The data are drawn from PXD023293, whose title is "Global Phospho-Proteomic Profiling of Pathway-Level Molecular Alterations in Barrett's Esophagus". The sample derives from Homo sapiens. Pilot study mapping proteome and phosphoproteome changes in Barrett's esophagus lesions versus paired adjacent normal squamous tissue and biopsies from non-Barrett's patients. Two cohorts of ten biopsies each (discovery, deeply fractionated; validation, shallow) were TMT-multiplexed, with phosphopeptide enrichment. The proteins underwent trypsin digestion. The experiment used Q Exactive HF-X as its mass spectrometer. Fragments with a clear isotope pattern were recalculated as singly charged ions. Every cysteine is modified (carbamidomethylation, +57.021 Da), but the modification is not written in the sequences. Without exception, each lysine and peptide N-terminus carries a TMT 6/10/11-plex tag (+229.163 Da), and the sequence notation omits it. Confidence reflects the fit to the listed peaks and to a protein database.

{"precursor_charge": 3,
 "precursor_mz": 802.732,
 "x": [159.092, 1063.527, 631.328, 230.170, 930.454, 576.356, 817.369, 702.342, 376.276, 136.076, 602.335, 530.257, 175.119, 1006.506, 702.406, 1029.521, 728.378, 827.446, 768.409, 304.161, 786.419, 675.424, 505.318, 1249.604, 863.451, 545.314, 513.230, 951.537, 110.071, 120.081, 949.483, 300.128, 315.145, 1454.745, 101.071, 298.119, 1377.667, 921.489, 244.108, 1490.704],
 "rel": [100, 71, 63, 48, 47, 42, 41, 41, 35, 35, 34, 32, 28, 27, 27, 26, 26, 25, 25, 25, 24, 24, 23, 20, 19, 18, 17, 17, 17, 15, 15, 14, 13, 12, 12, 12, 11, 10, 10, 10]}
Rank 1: SDLGPSYGGWQVLDATPQ[Deamidated]ER (strong)
Calculated monoisotopic mass: 2405.1702 Da
Taxon: Homo sapiens
Stretches of unproven order: S1-L3, P5-S6, A15-T16, P17-Q18
Peak assignments: 101.071 is Q immonium | 136.076 is Y immonium | 159.092 is W immonium | 175.119 is y1+ | 230.170 is cleaved tag | 244.108 is internal GW | 304.161 is y2+ | 315.145 is internal WQ | 513.230 is y4-NH3+ | 530.257 is y4+ | 545.314 is b3+ | 602.335 is b4+ | 702.342 is y6+ | 768.409 is b6-H2O+ | 786.419 is b6+ | 817.369 is y7+ | 921.489 is a7+ | 930.454 is y8+ | 949.483 is b7+ | 1006.506 is b8+ | 1029.521 is y9+ | 1063.527 is b9+ | 1249.604 is b10+ | 1377.667 is b11+